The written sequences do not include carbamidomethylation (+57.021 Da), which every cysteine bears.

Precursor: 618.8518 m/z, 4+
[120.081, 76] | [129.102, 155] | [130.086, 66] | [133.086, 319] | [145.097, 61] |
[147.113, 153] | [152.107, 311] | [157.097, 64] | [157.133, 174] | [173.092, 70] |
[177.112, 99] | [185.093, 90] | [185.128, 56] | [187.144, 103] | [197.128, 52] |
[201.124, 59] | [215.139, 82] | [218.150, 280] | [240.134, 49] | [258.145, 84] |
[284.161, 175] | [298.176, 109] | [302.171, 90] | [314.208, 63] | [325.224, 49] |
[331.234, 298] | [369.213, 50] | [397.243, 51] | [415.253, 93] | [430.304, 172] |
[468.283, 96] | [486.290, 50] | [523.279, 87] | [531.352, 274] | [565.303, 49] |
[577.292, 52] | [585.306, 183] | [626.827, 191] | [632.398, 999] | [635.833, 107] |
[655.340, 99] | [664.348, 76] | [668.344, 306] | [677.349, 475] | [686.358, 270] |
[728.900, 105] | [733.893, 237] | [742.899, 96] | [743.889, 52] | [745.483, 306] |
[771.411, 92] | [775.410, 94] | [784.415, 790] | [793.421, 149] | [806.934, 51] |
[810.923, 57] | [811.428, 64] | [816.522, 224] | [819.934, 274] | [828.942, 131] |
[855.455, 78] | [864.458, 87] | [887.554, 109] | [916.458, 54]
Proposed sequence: VGTIGHVDHGK(cr)TTLTAAITTVLAK
Match probability: 0.90
Formula: C110H186N30O34; Monoisotopic mass: 2471.3748 Da; Explained intensity: 77%; Bonds covered: 17 of 23; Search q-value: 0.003; Protein: Elongation factor Tu (tufA, P0A6N3); Location: 15-38; Observed mass: 2471.378 Da; Peptide ends: one end was not made by the enzyme
Assignments: 129.102 is a2; 130.086 is y1-NH3; 145.097 is internal TA-CO; 147.113 is y1; 157.097 is b2; 157.133 is internal AI-CO; 173.092 is internal TA; 185.128 is internal AI; 187.144 is internal TI-CO; 197.128 is internal TI-H2O; 201.124 is y2-NH3; 215.139 is internal TI; 218.150 is y2; 240.134 is b3-H2O; 258.145 is b3; 284.161 is internal TTV-H2O; 298.176 is internal K(cr)T; 302.171 is internal TTV; 314.208 is y3-NH3; 331.234 is y3; 415.253 is internal ITTV; 430.304 is y4; 486.290 is y10-NH3++; 531.352 is y5; 565.303 is b6; 585.306 is b11++; 626.827 is b12-H2O++; 632.398 is y6; 635.833 is b12++; 677.349 is b13-H2O++; 686.358 is b13++; 733.893 is b14-H2O++; 742.899 is b14++; 745.483 is y7; 784.415 is b15-H2O++; 793.421 is b15++; 816.522 is y8; 819.934 is b16-H2O++; 828.942 is b16++; 855.455 is b17-H2O++; 864.458 is b17++; 887.554 is y9; 916.458 is b9

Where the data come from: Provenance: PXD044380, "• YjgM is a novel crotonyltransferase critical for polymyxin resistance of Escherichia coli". The sample derives from Escherichia coli. Conditions of this sample: material: whole-cell protein; genotype: wild type; extract: crotonyl-lysine peptide enrichment. Protein cleavage by trypsin. Precursors were fragmented using HCD; instrument: Q Exactive.